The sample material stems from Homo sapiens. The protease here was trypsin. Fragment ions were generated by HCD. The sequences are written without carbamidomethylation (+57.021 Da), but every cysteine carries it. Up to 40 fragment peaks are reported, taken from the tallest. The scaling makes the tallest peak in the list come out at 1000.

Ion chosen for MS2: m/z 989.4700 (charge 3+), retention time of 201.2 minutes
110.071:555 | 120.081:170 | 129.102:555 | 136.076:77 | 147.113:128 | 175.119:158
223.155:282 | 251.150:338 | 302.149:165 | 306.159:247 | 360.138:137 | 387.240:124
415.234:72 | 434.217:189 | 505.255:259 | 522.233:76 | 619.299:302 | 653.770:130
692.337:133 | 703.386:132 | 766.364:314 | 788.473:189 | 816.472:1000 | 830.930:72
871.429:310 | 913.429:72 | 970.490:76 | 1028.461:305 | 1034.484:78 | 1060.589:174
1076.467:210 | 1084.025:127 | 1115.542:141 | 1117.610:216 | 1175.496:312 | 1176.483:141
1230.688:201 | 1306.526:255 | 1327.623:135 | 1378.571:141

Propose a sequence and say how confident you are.
RLYVGNIPFGITEEAMM[Oxidation]DFFNAQMR
Estimated probability: 95%
Could also be: RLYVGNIPFGITEEAM[Oxidation]MDFFNAQMR, probability 5%
Localization is not certain.

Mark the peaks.
120.081 → imm F
136.076 → imm Y
175.119 → y1
302.149 → internal-PFG
306.159 → y2
360.138 → internal-TEE
415.234 → internal-IPFG
434.217 → y3
505.255 → y4
619.299 → y5
653.770 → y10++
703.386 → b6
766.364 → y6
788.473 → a7
816.472 → b7
830.930 → b15++
913.429 → y7
1028.461 → y8
1060.589 → b9
1117.610 → b10
1175.496 → y9
1230.688 → b11
1306.526 → y10

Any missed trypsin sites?
1: after R1.

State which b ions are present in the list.
b6, b7, b9, b10, b11 and b15.

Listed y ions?
y1, y2, y3, y4, y5, y6, y7, y8, y9 and y10.

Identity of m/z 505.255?
m/z 505.255 is identified as y4, representing the last 4 residues (AQMR), charge 1+.